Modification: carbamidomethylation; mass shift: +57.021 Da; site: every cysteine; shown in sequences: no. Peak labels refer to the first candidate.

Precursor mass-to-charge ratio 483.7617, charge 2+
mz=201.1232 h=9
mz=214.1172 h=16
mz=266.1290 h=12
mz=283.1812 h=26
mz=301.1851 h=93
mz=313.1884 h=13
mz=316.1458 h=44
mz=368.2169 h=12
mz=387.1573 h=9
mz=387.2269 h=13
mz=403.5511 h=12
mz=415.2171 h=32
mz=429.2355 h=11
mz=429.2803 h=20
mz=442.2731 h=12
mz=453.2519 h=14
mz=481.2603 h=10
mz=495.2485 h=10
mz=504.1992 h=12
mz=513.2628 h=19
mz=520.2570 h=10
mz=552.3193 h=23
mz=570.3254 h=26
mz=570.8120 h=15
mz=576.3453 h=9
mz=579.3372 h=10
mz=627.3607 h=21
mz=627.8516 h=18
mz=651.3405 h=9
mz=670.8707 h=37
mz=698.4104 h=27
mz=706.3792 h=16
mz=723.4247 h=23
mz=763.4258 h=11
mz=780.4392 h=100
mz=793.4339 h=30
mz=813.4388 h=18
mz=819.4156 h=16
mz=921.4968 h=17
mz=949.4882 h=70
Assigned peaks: y3 +PGK at 301.1851; y4 +K at 429.2803; y5 +F at 576.3453; y6 +F at 723.4247; y7 +G at 780.4392; y6-NH3 at 706.3792
First choice: WGFFKPGK, very strong, 99%
Modifications: none
Molecular formula: C50H67N11O9
Calculated mass: 965.5123 Da
Mass error: -3.6 ppm
Share of listed intensity explained: 29%
Cleavages seen: 5 of 7
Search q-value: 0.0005
Source protein: Peptidase M60 domain-containing protein (Amuc_0627, B2UPI7)
Taxon: Akkermansia muciniphila
Neutral mass: 965.509 Da

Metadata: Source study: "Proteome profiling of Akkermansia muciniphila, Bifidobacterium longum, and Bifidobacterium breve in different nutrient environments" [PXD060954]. The sample under study is from Akkermansia muciniphila ATCC BAA-835. Conditions of this sample: strain: ATCC BAA-835; treatment: monoculture; medium: BHI base medium; material: cell pellet; time: 24 h. Cleaved with trypsin. The instrument used was timsTOF Pro.